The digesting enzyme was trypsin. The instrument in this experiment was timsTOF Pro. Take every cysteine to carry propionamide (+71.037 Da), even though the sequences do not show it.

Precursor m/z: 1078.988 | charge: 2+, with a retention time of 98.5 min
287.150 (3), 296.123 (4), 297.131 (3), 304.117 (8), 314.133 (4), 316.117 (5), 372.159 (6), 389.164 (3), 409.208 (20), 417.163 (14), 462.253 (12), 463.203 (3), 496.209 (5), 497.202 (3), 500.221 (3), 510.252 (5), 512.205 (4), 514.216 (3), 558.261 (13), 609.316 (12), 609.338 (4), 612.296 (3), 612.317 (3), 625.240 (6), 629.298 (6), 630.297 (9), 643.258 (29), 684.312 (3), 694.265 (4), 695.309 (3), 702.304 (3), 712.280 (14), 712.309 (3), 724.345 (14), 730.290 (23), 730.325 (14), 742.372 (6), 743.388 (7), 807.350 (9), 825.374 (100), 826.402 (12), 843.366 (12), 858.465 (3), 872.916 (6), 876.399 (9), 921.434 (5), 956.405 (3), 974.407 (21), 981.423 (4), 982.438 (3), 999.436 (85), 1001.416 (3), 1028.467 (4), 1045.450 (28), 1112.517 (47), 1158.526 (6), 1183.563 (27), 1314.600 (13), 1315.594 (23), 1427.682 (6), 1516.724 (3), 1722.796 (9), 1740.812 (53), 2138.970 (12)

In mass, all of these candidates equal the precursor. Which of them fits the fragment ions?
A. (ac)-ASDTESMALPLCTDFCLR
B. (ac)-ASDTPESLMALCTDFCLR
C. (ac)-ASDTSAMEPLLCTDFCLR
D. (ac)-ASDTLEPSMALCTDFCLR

Answer B: (ac)-ASDTPESLMALCTDFCLR. Compare the matched b and y ions: 11 for A, 19 for B, 11 for C and 15 for D.

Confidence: very strong, 99%
Assigned peaks: 825.374 = b8-H2O | 999.436 = y7 | 1740.812 = y14 | 1112.517 = y8 | 643.258 = b6 | 1045.450 = b10 | 1183.563 = y9 | 730.290 = b7 | 974.407 = b9 | 724.345 = y5 | 712.280 = b7-H2O | 417.163 = b4 | 558.261 = int. PESLM | 1314.600 = y10 | 609.316 = y4 | 843.366 = b8 | 462.253 = y3 | 1722.796 = y14-H2O | 304.117 = int. SDT | 629.298 = int. PESLMA | 1427.682 = y11 | 1158.526 = b11 | 625.240 = b6-H2O | 496.209 = b5-H2O | 316.117 = b3 | 921.434 = y15 2+ | 296.123 = int. DTP-H2O | 314.133 = int. DTP | 981.423 = y7-H2O | 514.216 = b5 | 389.164 = a4 | 956.405 = b9-H2O